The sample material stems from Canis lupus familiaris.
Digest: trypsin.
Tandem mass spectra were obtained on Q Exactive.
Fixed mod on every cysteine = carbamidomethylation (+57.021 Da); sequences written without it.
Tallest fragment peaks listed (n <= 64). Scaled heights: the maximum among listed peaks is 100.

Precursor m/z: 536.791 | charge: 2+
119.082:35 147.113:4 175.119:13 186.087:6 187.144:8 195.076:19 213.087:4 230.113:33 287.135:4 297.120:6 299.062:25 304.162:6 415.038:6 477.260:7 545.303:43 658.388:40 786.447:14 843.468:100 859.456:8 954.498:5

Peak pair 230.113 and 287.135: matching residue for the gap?
The distance between the peaks is 57.022, which fits the residue mass of glycine (G), 57.021.

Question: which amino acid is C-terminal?
Arginine (R).

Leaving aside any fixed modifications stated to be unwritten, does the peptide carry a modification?
No.

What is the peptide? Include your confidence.
TQGQLGALER 0.99

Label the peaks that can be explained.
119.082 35 ?
147.113 4 ?
175.119 13 y(1)
186.087 6 internal QG
187.144 8 ?
195.076 19 ?
213.087 4 b(2)-NH3
230.113 33 b(2)
287.135 4 b(3)
297.120 6 ?
299.062 25 ?
304.162 6 y(2)
415.038 6 ?
477.260 7 y(9)-H2O++
545.303 43 y(5)
658.388 40 y(6)
786.447 14 y(7)
843.468 100 y(8)
859.456 8 ?
954.498 5 y(9)-NH3

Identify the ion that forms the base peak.
That peak, m/z 843.468, is y(8): the last 8 residues (GQLGALER), charge 1+.

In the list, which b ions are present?
b2 and b3.

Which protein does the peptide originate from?
Angiopoietin like 4 (ANGPTL4, A0A8C0NFB0), residues 62 to 71.